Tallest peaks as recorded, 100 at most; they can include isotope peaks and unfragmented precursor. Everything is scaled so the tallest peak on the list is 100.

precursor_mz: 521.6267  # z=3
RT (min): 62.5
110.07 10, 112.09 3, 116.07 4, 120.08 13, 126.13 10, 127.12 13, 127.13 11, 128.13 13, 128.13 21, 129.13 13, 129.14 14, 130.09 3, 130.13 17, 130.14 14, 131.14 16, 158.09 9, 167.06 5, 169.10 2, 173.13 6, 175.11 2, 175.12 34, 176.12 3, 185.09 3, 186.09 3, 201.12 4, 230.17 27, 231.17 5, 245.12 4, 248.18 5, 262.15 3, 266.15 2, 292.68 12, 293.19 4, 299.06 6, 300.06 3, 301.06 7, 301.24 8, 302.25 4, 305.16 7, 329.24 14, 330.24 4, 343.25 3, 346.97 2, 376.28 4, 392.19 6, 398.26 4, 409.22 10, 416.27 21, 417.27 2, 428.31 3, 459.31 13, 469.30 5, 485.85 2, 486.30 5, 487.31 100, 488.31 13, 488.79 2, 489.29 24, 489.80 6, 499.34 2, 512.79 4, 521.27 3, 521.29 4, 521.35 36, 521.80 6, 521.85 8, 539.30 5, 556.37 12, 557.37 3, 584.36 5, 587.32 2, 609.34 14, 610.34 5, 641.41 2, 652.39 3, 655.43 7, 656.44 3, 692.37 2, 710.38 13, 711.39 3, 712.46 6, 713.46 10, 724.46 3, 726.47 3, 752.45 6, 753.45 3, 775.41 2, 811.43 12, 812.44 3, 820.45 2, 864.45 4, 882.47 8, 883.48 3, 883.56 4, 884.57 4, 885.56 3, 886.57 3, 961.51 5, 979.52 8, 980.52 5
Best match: (tmt)-VSAPPATTSIFSR (99%)
Mods: a TMT 6/10/11-plex tag on the N-terminus
Calculated monoisotopic mass: 1561.8667 Da
Precursor mass error: -5.4 ppm
Matched intensity: 70%
Bond coverage: 11 of 12
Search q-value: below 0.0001
Annotated peaks: 112.09: imm(R-NH3), 120.08: imm(F), 126.13: tag reporter, 127.12: tag reporter, 127.13: tag reporter, 128.13: tag reporter, 128.13: tag reporter, 129.13: tag reporter, 129.14: tag reporter, 130.13: tag reporter, 130.14: tag reporter, 131.14: tag reporter, 158.09: y1-NH3, 169.10: internal AP, 173.13: internal SI-CO, 175.12: y1, 176.12: y1 13C, 201.12: internal SI, 230.17: whole tag, 231.17: whole tag 13C, 245.12: y2-NH3, 262.15: y2, 266.15: internal APP, 301.24: a1, 302.25: a1 13C, 329.24: b1, 330.24: b1 13C, 392.19: y3-NH3, 398.26: b2-H2O, 409.22: y3, 416.27: b2, 417.27: b2 13C, 459.31: a3, 469.30: b3-H2O, 487.31: b3, 488.31: b3 13C, 556.37: a4, 557.37: a4 13C, 584.36: b4, 609.34: y5, 610.34: y5 13C, 692.37: y6-H2O, 710.38: y6, 711.39: y6 13C, 724.46: a6, 752.45: b6, 753.45: b6 13C, 811.43: y7, 812.44: y7 13C, 864.45: y8-H2O, 882.47: y8, 883.48: y8 13C, 961.51: y9-H2O, 979.52: y9, 980.52: y9 13C

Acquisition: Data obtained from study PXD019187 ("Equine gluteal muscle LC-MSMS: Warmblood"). The biological source of the sample is Equus caballus. Recorded for this sample: strain: Warmblood; material: gluteus medius muscle; mixed groups: myofibrillar myopathy and control horses in one TMT10 set; extract: RIPA buffer protein extract, tryptic peptides. Enzyme used for proteolysis: trypsin. Instrument used: Q Exactive HF.